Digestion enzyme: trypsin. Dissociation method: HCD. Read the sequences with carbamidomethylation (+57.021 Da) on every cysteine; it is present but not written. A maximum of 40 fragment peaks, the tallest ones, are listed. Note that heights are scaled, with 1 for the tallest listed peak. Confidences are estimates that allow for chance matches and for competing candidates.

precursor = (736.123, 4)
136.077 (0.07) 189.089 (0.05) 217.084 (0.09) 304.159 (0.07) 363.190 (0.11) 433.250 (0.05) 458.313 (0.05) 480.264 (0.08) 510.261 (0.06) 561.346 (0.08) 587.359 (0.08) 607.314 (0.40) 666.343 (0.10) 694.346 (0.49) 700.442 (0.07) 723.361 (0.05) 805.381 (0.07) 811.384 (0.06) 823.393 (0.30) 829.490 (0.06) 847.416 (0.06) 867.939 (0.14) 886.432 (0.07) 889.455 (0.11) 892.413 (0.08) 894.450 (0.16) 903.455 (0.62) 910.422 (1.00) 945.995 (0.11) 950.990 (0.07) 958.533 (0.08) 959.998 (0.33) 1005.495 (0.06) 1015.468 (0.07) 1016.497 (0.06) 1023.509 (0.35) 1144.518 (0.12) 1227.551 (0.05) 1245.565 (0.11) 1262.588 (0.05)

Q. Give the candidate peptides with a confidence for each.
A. VSGVHWGYEETKTFLAILSESPFSEK [99%]

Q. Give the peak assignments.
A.
y3 363.190
y4 510.261
y5 607.314
y5++ 304.159
y6 694.346
y7 823.393
y8 910.422
y9 1023.509
b5 480.264
b6 666.343
b7 723.361
b8 886.432
b9 1015.468
b10 1144.518
b11 1245.565
b14++ 811.384
b15++ 867.939
b16++ 903.455
b17++ 959.998
b24+++ 889.455
y7-H2O 805.381
y8-H2O 892.413
y9-H2O 1005.495
b11-H2O 1227.551
b16-H2O++ 894.450
b17-H2O++ 950.990
int(SE-CO) 189.089
int(SE) 217.084
int(TFLA) 433.250
imm. Y 136.077

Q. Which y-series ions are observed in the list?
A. y3, y4, y5, y6, y7, y8 and y9.

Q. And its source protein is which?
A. Zinc finger and SCAN domain-containing protein 20 (ZSCAN20, P17040), residues 321 to 346.

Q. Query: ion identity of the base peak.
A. For m/z 910.422, the assignment is y8: the last 8 residues (SESPFSEK), charge 1+.